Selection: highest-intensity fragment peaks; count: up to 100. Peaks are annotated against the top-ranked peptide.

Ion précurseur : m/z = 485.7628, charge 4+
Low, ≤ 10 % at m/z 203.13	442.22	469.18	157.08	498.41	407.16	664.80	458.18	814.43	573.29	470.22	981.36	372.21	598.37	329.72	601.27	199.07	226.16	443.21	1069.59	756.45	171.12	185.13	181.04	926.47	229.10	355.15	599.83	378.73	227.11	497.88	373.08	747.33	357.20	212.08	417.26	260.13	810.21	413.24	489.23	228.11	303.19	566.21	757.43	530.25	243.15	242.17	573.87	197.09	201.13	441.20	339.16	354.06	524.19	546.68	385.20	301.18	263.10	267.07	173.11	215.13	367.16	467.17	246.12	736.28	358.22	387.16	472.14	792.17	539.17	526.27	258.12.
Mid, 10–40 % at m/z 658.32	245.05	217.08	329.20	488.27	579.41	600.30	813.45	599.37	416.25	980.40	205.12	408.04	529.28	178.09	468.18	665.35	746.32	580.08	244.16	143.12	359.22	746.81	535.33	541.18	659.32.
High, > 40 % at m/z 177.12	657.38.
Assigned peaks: [(177.12, "a2"), (205.12, "b2"), (244.16, "y4 2+"), (303.19, "y2"), (329.20, "y6 2+"), (407.16, "y8 2+"), (416.25, "y3"), (417.26, "y3 isotope"), (535.33, "y10 2+"), (541.18, "y14 3+"), (579.41, "y15 3+"), (599.37, "y11 2+"), (600.30, "y5"), (601.27, "y5 isotope"), (657.38, "y6"), (658.32, "y6 isotope"), (665.35, "y12 2+"), (746.32, "y13 2+"), (756.45, "y7"), (813.45, "y8"), (814.43, "y8 isotope"), (926.47, "y9"), (1069.59, "y10")]
Candidate: GFDEYMKE[+14.0157]LGVGIALRK, 0.80
Measured neutral mass: 1939.022 Da

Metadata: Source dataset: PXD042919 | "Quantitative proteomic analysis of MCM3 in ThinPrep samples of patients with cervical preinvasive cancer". Material from Homo sapiens was analysed. Sample conditions: material: cervical cytology cells (ThinPrep liquid-based sample); method: Orbitrap Fusion Lumos, DDA. The peptides result from digestion with trypsin. Expect fragment mass errors of up to 0.5 m/z.